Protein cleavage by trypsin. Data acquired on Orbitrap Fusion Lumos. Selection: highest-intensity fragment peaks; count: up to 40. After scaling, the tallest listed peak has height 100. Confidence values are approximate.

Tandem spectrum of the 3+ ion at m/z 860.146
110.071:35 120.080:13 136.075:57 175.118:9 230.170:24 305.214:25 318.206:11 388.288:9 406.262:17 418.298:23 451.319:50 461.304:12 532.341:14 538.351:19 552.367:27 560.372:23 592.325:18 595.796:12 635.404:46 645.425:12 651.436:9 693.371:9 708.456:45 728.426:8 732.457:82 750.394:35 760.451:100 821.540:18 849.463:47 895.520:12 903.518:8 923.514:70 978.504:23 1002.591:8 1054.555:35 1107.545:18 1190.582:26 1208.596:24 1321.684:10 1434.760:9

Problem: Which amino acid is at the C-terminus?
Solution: Lysine, K.

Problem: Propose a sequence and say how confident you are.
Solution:
1. (tmtpro)-TGETGVEETILEGHLGVTK(tmtpro) (very strong, 99%)

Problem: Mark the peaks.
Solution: 451.319 -> y1, 552.367 -> y2, 651.436 -> y3, 708.456 -> y4, 821.540 -> y5, 406.262 -> b1, 592.325 -> b3, 693.371 -> b4, 750.394 -> b5, 849.463 -> b6, 978.504 -> b7, 1107.545 -> b8, 1208.596 -> b9, 1321.684 -> b10, 1434.760 -> b11, 1190.582 -> b9-H2O, 110.071 -> immonium H, 305.214 -> intact tag

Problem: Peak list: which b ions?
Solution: b1, b3, b4, b5, b6, b7, b8, b9, b10 and b11.